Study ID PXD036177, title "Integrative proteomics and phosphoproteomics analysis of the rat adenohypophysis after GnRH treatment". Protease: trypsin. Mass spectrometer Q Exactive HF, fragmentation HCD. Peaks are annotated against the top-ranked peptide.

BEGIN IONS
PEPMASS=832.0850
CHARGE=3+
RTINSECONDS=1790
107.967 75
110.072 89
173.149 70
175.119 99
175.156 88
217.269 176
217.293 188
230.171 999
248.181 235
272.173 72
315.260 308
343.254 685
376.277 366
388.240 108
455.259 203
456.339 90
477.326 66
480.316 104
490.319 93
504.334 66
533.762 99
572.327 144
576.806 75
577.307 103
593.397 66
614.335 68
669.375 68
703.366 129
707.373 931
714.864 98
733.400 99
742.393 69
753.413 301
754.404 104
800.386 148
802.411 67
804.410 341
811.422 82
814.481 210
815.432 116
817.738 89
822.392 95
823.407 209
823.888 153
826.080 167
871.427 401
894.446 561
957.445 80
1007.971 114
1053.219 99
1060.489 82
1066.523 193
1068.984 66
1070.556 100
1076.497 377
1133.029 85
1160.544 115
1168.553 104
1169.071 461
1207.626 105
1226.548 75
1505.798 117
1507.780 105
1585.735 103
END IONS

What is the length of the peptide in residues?
Number of residues: 17.

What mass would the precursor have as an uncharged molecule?
The calculation (m/z − 1.00728) × 3 returns 2493.233 Da.

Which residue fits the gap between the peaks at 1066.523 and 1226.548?
They sit 160.025 apart, and that matches cysteine (C) with carbamidomethylation (residue mass 160.031).

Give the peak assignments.
m/z 110.072: imm. H
m/z 230.171: intact tag
m/z 315.260: a1
m/z 343.254: b1
m/z 376.277: y1
m/z 455.259: b6^2
m/z 480.316: b2
m/z 490.319: y2
m/z 533.762: y7^2
m/z 576.806: b8-NH3^2
m/z 577.307: b8-NH3^2 13C
m/z 707.373: y4
m/z 714.864: b10^2
m/z 753.413: b5
m/z 822.392: y5
m/z 826.080: precursor-H2O^3
m/z 871.427: y12^2
m/z 894.446: b13^2
m/z 957.445: y14^2
m/z 1007.971: y15^2
m/z 1066.523: y7
m/z 1076.497: y16^2
m/z 1226.548: y8
m/z 1507.780: b11-H2O
m/z 1585.735: y11

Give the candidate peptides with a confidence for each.
(tmt)-IHTGDRPYVC(cam)PFDGC(cam)NK(tmt)
Est. probability: 99%

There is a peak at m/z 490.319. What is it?
m/z 490.319: y2, the last 2 residues (NK), charge 1+.

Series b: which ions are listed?
b1, b2, b5, b6, b10 and b13.